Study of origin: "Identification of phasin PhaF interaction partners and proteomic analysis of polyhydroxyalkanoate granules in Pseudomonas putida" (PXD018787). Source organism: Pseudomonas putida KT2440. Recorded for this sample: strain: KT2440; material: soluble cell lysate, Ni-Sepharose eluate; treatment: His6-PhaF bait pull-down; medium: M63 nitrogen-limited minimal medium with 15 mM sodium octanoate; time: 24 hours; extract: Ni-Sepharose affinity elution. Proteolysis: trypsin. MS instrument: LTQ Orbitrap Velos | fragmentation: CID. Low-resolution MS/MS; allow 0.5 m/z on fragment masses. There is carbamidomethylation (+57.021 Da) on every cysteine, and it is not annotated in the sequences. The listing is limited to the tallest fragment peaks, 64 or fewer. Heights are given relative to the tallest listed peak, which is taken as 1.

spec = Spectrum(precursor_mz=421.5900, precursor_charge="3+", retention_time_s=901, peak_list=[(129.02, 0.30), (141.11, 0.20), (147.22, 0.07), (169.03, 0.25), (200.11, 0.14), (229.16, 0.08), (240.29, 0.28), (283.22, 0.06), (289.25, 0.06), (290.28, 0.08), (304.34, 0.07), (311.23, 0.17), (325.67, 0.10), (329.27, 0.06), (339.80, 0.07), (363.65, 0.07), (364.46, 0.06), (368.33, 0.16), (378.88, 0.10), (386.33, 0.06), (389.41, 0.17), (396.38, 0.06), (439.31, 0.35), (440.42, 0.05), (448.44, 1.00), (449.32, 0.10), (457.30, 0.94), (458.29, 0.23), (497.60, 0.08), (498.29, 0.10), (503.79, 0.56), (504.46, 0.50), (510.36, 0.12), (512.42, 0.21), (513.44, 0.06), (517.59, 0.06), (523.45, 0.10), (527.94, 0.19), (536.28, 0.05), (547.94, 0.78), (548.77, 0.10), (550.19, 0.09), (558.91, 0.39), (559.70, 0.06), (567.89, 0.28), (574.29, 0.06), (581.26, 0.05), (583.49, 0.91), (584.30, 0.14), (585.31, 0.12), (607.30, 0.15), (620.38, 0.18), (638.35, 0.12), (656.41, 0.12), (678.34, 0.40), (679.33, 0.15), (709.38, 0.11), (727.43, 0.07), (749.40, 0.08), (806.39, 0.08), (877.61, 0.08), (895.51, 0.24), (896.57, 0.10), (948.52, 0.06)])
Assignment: PAAKPAAAKPAAAK - 90%
PTMs: none
Chemical formula: C57H99N17O15
Calculated mass: 1261.7507 Da
Mass error: -2.0 ppm
Cleavages seen: 11 of 13
Neutral mass: 1261.748 Da
Peak identities: 129.02 = y1-H2O+; 141.11 = a2+; 147.22 = y1+; 169.03 = b2+; 200.11 = y2-H2O+; 229.16 = y5++; 289.25 = y3+; 304.34 = b7++; 325.67 = b11+++; 339.80 = b8++; 368.33 = b4+; 389.41 = y13+++; 439.31 = y5-H2O+; 440.42 = y5-H2O+ 13C; 448.44 = y10++; 457.30 = y5+; 458.29 = y5+ 13C; 512.42 = y11++; 523.45 = b12++; 536.28 = b6+; 547.94 = y12++; 558.91 = b13++; 583.49 = y13++; 585.31 = y6+; 607.30 = b7+; 656.41 = y7+; 678.34 = b8+; 679.33 = b8+ 13C; 727.43 = y8+; 806.39 = b9+; 895.51 = y10+; 896.57 = y10+ 13C